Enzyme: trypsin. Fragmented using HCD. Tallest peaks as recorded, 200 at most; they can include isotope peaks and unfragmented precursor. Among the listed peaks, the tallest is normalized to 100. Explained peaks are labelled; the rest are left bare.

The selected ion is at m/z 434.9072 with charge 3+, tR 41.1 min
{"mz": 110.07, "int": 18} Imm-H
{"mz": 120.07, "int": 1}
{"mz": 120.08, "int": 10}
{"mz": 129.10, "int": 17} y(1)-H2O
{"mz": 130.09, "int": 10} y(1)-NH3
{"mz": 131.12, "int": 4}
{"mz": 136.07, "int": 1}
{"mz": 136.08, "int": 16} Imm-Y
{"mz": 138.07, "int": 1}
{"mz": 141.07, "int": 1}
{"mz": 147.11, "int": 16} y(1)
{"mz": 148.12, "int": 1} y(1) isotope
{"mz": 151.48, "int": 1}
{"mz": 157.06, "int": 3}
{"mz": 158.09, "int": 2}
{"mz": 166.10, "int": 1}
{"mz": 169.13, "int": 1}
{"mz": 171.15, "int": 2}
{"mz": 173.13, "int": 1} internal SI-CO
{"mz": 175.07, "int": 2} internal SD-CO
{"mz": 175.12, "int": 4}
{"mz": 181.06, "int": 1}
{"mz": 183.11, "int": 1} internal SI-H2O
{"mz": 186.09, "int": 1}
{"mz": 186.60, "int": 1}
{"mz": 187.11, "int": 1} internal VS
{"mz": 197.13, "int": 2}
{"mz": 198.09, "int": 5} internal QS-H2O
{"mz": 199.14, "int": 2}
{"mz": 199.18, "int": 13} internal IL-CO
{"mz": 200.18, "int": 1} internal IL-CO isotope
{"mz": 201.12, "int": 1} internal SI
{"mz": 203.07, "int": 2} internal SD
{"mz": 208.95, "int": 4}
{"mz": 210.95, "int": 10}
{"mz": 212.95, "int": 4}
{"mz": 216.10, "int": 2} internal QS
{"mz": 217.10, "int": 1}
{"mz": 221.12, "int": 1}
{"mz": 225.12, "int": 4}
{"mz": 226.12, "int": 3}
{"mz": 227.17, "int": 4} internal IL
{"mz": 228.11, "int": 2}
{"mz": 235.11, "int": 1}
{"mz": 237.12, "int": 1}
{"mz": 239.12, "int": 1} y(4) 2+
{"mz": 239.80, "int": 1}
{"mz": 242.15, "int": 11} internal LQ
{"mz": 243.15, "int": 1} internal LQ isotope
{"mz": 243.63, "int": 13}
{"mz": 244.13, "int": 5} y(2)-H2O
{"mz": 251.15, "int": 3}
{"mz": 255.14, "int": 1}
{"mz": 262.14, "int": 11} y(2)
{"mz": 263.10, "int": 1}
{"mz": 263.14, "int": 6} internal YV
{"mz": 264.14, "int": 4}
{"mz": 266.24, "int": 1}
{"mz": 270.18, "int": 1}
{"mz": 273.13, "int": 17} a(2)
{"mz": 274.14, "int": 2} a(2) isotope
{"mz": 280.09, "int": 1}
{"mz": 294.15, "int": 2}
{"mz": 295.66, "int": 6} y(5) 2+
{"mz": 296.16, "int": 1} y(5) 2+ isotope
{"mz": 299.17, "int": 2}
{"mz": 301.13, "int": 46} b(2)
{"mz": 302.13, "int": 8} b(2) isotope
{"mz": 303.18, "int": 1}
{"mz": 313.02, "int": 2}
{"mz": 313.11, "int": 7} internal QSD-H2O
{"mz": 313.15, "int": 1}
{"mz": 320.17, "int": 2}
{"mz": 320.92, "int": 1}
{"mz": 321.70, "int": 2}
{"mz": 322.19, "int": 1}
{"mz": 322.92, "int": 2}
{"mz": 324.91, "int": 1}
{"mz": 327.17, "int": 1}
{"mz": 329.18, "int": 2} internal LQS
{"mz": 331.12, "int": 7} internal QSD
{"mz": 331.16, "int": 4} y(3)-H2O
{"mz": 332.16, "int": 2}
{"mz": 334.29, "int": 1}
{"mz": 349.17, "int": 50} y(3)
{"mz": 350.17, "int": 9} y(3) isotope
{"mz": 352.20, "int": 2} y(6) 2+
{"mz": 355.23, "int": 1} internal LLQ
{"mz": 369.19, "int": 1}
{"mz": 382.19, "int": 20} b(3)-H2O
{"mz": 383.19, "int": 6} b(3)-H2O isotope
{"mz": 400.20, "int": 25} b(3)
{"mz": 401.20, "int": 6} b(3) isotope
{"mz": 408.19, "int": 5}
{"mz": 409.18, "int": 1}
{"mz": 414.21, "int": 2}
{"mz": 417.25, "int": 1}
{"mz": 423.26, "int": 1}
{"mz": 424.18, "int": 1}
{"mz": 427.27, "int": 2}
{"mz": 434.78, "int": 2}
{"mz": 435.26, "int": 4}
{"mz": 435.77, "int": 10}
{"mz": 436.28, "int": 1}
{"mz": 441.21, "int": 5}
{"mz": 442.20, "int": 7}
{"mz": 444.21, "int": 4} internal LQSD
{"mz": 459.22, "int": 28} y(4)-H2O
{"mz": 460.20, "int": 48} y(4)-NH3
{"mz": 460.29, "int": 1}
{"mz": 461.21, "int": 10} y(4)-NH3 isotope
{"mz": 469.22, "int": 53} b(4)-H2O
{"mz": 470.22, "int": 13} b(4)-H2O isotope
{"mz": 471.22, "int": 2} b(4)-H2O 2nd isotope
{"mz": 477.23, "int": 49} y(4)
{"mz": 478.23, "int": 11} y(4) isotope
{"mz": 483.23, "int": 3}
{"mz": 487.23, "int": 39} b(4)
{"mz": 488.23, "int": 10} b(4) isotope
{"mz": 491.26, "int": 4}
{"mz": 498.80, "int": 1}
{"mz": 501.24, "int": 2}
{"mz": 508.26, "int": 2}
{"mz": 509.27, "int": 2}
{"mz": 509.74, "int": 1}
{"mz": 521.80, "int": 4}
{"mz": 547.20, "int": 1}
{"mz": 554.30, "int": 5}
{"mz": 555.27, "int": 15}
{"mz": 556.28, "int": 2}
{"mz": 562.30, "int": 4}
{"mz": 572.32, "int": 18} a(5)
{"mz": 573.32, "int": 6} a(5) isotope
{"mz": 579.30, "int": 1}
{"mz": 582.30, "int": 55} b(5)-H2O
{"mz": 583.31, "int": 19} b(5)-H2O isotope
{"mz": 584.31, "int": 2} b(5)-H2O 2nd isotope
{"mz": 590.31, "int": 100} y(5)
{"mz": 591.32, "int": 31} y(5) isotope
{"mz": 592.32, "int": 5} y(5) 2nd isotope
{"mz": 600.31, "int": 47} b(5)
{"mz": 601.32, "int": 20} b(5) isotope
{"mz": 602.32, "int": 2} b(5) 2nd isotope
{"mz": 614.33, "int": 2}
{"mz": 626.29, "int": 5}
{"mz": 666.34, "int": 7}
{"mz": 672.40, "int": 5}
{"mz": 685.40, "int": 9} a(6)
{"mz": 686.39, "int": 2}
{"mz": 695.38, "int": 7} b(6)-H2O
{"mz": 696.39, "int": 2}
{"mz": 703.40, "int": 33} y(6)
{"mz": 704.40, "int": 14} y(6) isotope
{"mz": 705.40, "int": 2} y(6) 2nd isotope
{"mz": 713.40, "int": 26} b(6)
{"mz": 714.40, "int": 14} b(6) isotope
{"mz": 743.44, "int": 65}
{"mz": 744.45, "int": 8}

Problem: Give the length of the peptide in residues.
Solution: The peptide is 11 residues long.

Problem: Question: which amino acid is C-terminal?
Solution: The residue is lysine (K).

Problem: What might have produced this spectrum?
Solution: HYVSILLQSDK
Probability correct: 0.99

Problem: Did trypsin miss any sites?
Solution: No missed cleavages.

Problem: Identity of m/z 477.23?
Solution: The ion at m/z 477.23 is y(4), corresponding to the last 4 residues (QSDK), charge 1+.